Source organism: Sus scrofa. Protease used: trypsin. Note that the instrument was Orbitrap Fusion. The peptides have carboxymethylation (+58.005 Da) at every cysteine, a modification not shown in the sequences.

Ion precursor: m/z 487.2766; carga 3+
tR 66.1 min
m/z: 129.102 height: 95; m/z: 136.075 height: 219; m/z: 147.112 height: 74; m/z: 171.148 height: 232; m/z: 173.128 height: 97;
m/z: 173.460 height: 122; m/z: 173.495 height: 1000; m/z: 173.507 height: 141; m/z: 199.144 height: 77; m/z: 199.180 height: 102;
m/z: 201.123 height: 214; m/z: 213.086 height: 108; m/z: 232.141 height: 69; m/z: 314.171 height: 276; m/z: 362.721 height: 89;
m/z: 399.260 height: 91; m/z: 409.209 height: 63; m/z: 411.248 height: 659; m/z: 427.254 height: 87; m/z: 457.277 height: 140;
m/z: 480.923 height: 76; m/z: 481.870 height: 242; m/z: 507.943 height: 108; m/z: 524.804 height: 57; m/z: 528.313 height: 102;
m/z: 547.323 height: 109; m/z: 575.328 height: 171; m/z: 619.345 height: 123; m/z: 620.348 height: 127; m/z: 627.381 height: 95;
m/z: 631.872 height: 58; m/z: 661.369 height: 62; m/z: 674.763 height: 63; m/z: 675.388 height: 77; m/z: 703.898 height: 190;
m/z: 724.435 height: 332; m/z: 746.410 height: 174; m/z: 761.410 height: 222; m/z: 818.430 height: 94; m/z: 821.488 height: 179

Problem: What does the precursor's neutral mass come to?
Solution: Subtract 1.00728 from the m/z and multiply the result by 3: 1458.808 Da.

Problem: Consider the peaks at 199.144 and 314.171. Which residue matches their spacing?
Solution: gap=115.027; residue=aspartate (D); residue mass=115.027

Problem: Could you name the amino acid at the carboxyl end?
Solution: The residue is lysine (K).

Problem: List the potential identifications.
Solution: VVDIPDPPVAPNVK
Estimated confidence: 0.99

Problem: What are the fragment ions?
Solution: 147.112: y1+; 457.277: y4+; 528.313: y5+; 627.381: y6+; 724.435: y7+; 362.721: y7++; 821.488: y8+; 411.248: y8++; 199.144: b2+; 314.171: b3+; 427.254: b4+; 129.102: y1-H2O+; 171.148: a2+; 399.260: a4+; 409.209: int. DPPV

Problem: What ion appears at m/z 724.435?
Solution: Assignment for m/z 724.435: y7+, i.e. the last 7 residues (PVAPNVK), charge 1+.

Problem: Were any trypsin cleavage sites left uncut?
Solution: Missed cleavages: none.

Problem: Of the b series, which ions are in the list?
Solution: b2, b3 and b4.

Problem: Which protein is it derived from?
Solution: Myosin-binding protein C, slow-type (MYBPC1, A0A4X1T308), residues 691 to 704 (other genes whose proteins hold it: 11).